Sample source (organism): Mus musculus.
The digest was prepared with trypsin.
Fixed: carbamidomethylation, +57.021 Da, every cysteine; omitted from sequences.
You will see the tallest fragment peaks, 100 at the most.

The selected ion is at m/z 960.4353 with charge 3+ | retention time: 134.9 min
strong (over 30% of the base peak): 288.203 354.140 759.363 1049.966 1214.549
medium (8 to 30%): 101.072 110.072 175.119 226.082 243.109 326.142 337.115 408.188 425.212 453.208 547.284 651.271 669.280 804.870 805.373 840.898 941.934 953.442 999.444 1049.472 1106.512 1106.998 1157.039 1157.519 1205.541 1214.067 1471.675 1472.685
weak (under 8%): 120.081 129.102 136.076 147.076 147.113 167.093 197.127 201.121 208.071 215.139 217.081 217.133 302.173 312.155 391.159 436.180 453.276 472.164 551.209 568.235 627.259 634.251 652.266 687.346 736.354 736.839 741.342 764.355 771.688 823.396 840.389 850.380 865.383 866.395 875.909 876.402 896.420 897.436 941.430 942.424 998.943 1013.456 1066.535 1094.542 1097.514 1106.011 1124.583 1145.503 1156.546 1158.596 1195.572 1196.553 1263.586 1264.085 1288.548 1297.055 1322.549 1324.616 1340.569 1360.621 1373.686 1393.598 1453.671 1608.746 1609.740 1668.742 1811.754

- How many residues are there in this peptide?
  Residues: 26.

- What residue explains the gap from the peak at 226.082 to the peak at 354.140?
  gap=128.058; residue=glutamine (Q); residue mass=128.059

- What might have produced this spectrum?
  - [Gln->pyro-Glu]-QNQVDTLTDMAAHFEEIGHPDSGDIR, probability 0.99

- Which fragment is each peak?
  immonium Q 101.072; immonium H 110.072; immonium F 120.081; y1 175.119; internal TL-H2O 197.127; b2-H2O 208.071; internal TL 215.139; internal DT 217.081; b2 226.082; internal NQ 243.109; y2 288.203; a3 326.142; b3-NH3 337.115; b3 354.140; a4 425.212; b4-NH3 436.180; b4 453.208; y5 547.284; b5-NH3 551.209; b5 568.235; b6-H2O 651.271; b6-NH3 652.266; b6 669.280; y13++ 736.354; y7-H2O 741.342; y7 759.363; b7-H2O 764.355; y14++ 804.870; y14++ 13C 805.373; y15++ 840.389; y15++ 13C 840.898; b8-NH3 866.395; y16++ 875.909; y8 896.420; y17++ 941.430; y9 953.442; y18++ 998.943; y19++ 1049.472; y19++ 13C 1049.966; y10 1066.535; y20++ 1106.011; y21++ 1156.546; y11 1195.572; y22-NH3++ 1205.541; y23++ 1263.586; y12 1324.616; y13-H2O 1453.671; y13 1471.675; y13 13C 1472.685; y14 1608.746; y14 13C 1609.740

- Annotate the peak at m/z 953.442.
  The peak at m/z 953.442 is y9: the last 9 residues (GHPDSGDIR), charge 1+.